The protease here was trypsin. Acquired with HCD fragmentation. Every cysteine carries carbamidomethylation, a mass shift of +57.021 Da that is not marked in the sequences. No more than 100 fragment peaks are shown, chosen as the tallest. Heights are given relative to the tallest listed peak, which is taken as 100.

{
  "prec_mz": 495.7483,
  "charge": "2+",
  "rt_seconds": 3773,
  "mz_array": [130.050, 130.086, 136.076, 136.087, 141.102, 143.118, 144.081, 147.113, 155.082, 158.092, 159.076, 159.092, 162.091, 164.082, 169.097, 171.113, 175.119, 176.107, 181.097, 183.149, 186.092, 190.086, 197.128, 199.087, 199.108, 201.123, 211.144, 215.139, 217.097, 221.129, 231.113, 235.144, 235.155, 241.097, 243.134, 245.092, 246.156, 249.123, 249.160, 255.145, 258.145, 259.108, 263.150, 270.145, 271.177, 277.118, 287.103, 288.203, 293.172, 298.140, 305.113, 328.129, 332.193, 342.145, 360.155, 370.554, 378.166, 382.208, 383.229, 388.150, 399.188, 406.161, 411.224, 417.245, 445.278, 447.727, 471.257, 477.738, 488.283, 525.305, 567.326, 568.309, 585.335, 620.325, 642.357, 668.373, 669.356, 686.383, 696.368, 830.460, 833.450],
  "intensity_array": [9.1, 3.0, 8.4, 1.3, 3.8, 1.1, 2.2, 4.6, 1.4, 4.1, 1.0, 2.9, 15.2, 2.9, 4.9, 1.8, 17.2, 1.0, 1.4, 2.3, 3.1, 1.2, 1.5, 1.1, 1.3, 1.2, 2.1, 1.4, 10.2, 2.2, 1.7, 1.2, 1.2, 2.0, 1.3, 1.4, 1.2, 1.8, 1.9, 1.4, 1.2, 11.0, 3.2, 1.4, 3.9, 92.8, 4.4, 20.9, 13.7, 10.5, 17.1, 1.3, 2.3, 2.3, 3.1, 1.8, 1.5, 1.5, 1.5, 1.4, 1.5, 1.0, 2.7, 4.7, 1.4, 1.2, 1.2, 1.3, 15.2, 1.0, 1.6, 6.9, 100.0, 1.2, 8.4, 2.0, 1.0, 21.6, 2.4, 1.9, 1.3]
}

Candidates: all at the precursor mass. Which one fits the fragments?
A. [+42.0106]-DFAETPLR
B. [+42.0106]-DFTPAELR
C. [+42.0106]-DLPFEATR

Selected: B, [+42.0106]-DFTPAELR. How many b and y ions does each candidate match? 5 for A, 10 for B and 2 for C.

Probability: 99%
Explained peaks:
175.12,y1 +R
288.20,y2 +L
417.25,y3 +E
488.28,y4 +A
585.34,y5 +P
293.17,y5²⁺
686.38,y6 +T
833.45,y7 +F
305.11,b2 +[+42.0106]-DF
406.16,b3 +T
158.09,y1-NH3
271.18,y2-NH3
471.26,y4-NH3
567.33,y5-H2O
568.31,y5-NH3
668.37,y6-H2O
669.36,y6-NH3
287.10,b2-H2O
388.15,b3-H2O
130.05,a1
277.12,a2
378.17,a3
141.10,internal-PA-CO
169.10,internal-PA
171.11,internal-TP-CO
181.10,internal-TP-H2O
199.11,internal-TP
215.14,internal-EL-CO
221.13,internal-FT-CO
231.11,internal-FT-H2O
243.13,internal-EL
249.12,internal-FT
270.15,internal-TPA
298.14,internal-PAE
399.19,internal-TPAE
411.22,internal-PAEL